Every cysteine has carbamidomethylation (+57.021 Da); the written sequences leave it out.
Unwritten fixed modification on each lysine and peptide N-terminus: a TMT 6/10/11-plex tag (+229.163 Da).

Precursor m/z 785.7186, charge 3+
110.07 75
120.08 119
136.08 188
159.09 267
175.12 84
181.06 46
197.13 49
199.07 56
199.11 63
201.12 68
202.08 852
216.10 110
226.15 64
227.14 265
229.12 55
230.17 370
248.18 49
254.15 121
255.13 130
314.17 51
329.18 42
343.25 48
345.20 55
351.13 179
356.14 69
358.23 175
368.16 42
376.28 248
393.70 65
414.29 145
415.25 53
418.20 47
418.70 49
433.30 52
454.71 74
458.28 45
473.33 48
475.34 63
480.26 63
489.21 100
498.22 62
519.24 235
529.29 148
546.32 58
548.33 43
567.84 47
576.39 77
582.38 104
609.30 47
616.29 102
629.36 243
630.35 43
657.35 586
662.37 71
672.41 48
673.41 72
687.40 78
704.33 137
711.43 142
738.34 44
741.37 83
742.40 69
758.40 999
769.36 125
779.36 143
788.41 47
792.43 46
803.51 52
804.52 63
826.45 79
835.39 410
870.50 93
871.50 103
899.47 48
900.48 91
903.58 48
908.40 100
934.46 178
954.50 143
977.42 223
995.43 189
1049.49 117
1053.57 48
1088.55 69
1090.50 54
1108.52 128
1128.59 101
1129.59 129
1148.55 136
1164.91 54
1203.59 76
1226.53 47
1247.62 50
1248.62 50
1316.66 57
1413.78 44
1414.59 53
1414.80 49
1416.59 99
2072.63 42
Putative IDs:
* CEPYESLVVDVPEEFASR (confidence 99%)
PTMs: only the fixed ones
Chemical formula: C101[13C]4H160N23[15N]O35S
Explained intensity: 27%
Stretches of unproven order: C1-E2, F15-S17
Fragment ions: 835.39 is y7, 230.17 is cleaved tag, 519.24 is b2, 977.42 is b6-H2O, 995.43 is b6, 136.08 is immonium Y, 934.46 is y8, 779.36 is b4, 1148.55 is y10, 1108.52 is b7, 120.08 is immonium F, 1049.49 is y9, 616.29 is b3, 908.40 is b5, 175.12 is y1, 356.14 is int(PEE), 480.26 is y4, 1090.50 is b7-H2O, 314.17 is int(VVD), 1248.62 is y11+i, 1247.62 is y11, 418.70 is y7^2+i, 418.20 is y7^2, 609.30 is y5, 738.34 is y6

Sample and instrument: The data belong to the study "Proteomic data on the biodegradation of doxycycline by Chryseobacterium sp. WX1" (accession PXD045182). The origin of the sample is Chryseobacterium sp. P567. Sample conditions: strain: WX1; material: cells; time: 24 h; medium: doxycycline degradation medium. enzyme=trypsin. For these measurements the instrument was Orbitrap Exploris 480 and fragmentation was done by HCD.